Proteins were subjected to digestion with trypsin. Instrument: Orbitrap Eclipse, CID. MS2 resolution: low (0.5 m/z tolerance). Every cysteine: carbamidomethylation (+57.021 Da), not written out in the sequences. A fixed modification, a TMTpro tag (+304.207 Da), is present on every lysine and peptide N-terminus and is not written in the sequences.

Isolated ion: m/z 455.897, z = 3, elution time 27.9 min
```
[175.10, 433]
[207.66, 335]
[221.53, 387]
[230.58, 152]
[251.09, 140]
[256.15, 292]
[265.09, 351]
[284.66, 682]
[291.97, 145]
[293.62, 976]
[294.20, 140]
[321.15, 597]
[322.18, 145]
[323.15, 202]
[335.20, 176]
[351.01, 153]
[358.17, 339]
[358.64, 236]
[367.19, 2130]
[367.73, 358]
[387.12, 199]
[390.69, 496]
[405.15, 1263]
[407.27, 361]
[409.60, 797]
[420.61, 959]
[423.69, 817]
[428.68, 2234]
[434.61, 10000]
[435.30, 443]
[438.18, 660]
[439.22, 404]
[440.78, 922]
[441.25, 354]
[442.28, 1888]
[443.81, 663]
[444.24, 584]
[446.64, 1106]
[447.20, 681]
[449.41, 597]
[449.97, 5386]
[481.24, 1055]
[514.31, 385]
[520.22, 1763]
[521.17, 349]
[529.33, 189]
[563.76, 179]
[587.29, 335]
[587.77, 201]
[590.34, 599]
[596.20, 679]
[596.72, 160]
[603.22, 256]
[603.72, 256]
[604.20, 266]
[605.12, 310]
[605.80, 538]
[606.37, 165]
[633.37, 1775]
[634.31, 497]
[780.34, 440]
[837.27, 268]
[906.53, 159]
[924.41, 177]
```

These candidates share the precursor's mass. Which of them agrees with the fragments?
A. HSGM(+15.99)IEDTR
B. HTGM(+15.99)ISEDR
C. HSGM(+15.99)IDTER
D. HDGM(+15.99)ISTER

C, sequence HSGM(+15.99)IDTER. Series b and y, matched ions: 15 for A, 5 for B, 17 for C and 9 for D.

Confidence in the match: confident
Labelled peaks:
- 449.97: precursor-H2O+++
- 367.19: b4++
- 442.28: b1+
- 633.37: y5+
- 520.22: y4+
- 405.15: y3+
- 481.24: b6++
- 293.62: b3++
- 423.69: b5++
- 634.31: y5+ iso1
- 390.69: y6++
- 780.34: y6+
- 175.10: y1+
- 521.17: y4+ iso1
- 837.27: y7+
- 924.41: y8+